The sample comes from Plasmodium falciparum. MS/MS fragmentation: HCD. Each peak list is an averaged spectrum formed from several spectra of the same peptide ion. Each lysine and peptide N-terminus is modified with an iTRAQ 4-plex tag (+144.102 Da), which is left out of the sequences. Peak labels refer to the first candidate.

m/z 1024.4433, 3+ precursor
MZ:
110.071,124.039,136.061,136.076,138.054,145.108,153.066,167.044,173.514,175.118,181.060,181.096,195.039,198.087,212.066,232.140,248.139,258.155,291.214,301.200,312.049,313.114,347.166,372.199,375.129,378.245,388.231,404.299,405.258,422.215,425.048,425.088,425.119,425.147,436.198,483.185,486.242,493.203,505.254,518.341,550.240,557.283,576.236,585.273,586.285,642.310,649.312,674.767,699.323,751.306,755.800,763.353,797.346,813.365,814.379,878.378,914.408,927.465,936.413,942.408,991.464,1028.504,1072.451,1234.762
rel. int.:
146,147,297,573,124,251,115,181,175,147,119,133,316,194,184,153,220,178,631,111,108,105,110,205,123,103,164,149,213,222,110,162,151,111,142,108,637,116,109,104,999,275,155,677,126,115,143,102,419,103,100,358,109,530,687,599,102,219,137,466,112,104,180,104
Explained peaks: 175.118 = y1, 436.198 = y3, 550.240 = y4, 649.312 = y5, 763.353 = y6, 878.378 = y7, 991.464 = y8, 422.215 = b2, 699.323 = b4, 813.365 = b5, 942.408 = b6, 258.155 = y2-CH4SO, 153.066 = y2-NH3++, 372.199 = y3-CH4SO, 486.242 = y4-CH4SO, 814.379 = y7-CH4SO, 927.465 = y8-CH4SO, 1028.504 = y9-CH4SO, 557.283 = a3, 914.408 = a6, 493.203 = internal-TNNY, 136.076 = imm Y, 145.108 = tag ion
Shortlist:
  NYYNNEETNNYQSSNTIDNVNNM[Oxidation]R | 0.99
PTMs: oxidation on M23; Elemental formula: C122[13C]3H187N38[15N]O50S; Calculated mass: 3070.3081 Da; Share of listed intensity explained: 52%; Order taken from the database: N1-Y2, Y3-N4, E7-T16, N22-M23